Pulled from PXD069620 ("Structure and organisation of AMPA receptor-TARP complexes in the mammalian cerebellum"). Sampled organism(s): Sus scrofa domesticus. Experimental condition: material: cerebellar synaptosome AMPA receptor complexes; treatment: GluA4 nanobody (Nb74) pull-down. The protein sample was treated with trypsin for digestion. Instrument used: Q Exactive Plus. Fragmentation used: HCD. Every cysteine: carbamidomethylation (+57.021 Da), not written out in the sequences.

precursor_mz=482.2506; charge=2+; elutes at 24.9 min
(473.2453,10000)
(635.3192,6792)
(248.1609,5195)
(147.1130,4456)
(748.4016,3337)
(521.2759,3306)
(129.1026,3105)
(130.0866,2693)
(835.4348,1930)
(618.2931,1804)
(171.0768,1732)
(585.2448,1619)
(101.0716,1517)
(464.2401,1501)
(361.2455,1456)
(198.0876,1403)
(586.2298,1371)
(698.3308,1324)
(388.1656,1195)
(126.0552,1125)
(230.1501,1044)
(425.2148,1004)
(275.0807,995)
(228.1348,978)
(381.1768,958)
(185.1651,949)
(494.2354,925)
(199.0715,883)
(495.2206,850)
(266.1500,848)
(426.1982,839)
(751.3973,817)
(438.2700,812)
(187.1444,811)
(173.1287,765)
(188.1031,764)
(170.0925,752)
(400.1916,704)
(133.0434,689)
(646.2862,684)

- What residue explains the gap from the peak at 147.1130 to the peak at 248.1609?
  The match is threonine (T): gap 101.0479, residue mass 101.0477.

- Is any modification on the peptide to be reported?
  Modifications to report: none.

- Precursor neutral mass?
  (m/z − 1.00728) × 2 = 962.487 Da.

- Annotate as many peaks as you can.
  101.0716 a(1); 129.1026 y(1)-H2O; 130.0866 y(1)-NH3; 133.0434 imm. C(cam); 147.1130 y(1); 188.1031 a(2); 198.0876 b(2)-H2O; 199.0715 b(2)-NH3; 228.1348 internal-LN; 230.1501 y(2)-H2O; 248.1609 y(2); 275.0807 internal-NC; 361.2455 y(3); 388.1656 internal-LNC; 425.2148 b(4)-H2O; 426.1982 b(4)-NH3; 473.2453 precursor-H2O²⁺; 521.2759 y(4); 585.2448 b(5)-H2O; 586.2298 b(5)-NH3; 618.2931 y(5)-NH3; 635.3192 y(5); 698.3308 b(6)-H2O; 748.4016 y(6); 835.4348 y(7)

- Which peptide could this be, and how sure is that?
  QSLNCLTK 0.99

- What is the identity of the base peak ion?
  The identity of the m/z 473.2453 peak is precursor-H2O²⁺: the whole peptide after loss of water.

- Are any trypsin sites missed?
  No, none.

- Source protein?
  Glutathione S-transferase LANCL1 (LANCL1, A0A8D0MU85), residues 111 to 118 (shared; other genes: 1).

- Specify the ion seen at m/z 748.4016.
  Identity of m/z 748.4016: y(6) - the last 6 residues (LNCLTK), charge 1+.